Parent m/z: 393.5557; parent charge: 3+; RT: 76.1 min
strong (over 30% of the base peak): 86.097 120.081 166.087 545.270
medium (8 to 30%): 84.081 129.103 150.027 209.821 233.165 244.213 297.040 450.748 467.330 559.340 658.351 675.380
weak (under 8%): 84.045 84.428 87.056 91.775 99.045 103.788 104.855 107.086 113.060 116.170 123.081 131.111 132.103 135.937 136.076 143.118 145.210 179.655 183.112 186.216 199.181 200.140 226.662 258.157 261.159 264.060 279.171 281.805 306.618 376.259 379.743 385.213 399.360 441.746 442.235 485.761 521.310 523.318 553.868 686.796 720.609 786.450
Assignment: TRATDLKNLF
Assignment confidence: 0.99
Molecular formula: C52H87N15O16
Monoisotopic mass: 1177.6455 Da
Matched intensity: 59%
Observed mass: 1177.645 Da
Ion assignments: {"84.081": "immonium K-NH3", "86.097": "immonium L/I", "87.056": "immonium N", "120.081": "immonium F", "166.087": "y1", "258.157": "b2", "261.159": "y4++", "279.171": "y2", "385.213": "b7-NH3++", "441.746": "b8-H2O++", "442.235": "b8-NH3++", "450.748": "b8++", "521.310": "y4", "545.270": "b5", "658.351": "b6", "786.450": "b7"}

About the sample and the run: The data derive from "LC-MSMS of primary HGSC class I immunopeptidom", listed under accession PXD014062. The sample derives from Homo sapiens. Sample conditions: material: ovarian tumor tissue; clinical group: high-grade serous ovarian carcinoma; extract: MHC class I immunoprecipitated peptides (W6/32). The samples were not digested with a protease. Instrument | Q Exactive HF.